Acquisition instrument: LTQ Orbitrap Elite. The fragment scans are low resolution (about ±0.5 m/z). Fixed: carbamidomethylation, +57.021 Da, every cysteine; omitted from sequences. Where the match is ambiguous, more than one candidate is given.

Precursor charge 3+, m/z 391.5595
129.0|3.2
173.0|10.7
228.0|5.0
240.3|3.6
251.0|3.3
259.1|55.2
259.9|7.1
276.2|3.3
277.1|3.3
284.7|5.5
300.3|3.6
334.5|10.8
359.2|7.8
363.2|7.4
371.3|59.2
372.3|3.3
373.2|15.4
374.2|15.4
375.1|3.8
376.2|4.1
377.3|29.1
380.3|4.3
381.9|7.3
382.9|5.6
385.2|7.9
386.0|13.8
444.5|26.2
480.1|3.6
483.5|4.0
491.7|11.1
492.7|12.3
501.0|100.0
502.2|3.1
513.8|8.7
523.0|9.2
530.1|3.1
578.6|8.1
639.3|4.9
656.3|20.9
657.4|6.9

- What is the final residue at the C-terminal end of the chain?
  Residue: lysine (K).

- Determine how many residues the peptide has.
  Residue count: 9.

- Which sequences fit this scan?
  (+42.01)-ENLEKTRLK [0.85]

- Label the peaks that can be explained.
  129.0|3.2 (unassigned)
173.0|10.7 (unassigned)
228.0|5.0 (unassigned)
240.3|3.6 (unassigned)
251.0|3.3 (unassigned)
259.1|55.2 (y4 2+ or y6 3+)
259.9|7.1 (unassigned)
276.2|3.3 (unassigned)
277.1|3.3 (unassigned)
284.7|5.5 (unassigned)
300.3|3.6 (unassigned)
334.5|10.8 (unassigned)
359.2|7.8 (unassigned)
363.2|7.4 (unassigned)
371.3|59.2 (a3)
372.3|3.3 (unassigned)
373.2|15.4 (unassigned)
374.2|15.4 (unassigned)
375.1|3.8 (unassigned)
376.2|4.1 (unassigned)
377.3|29.1 (unassigned)
380.3|4.3 (unassigned)
381.9|7.3 (unassigned)
382.9|5.6 (unassigned)
385.2|7.9 (unassigned)
386.0|13.8 (precursor-H2O 3+)
444.5|26.2 (y7 2+)
480.1|3.6 (unassigned)
483.5|4.0 (unassigned)
491.7|11.1 (unassigned)
492.7|12.3 (unassigned)
501.0|100.0 (y8 2+)
502.2|3.1 (unassigned)
513.8|8.7 (b8 2+)
523.0|9.2 (unassigned)
530.1|3.1 (unassigned)
578.6|8.1 (unassigned)
639.3|4.9 (unassigned)
656.3|20.9 (b5)
657.4|6.9 (b5 13C)

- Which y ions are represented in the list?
  y7 and y8.

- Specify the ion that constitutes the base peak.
  You are looking at y8 2+ at m/z 501.0, which corresponds to the last 8 residues (NLEKTRLK), charge 2+.

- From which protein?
  Caveolae-associated protein 1 (Cavin1, O54724), residues 252 to 260.

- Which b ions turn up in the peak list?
  b5 and b8.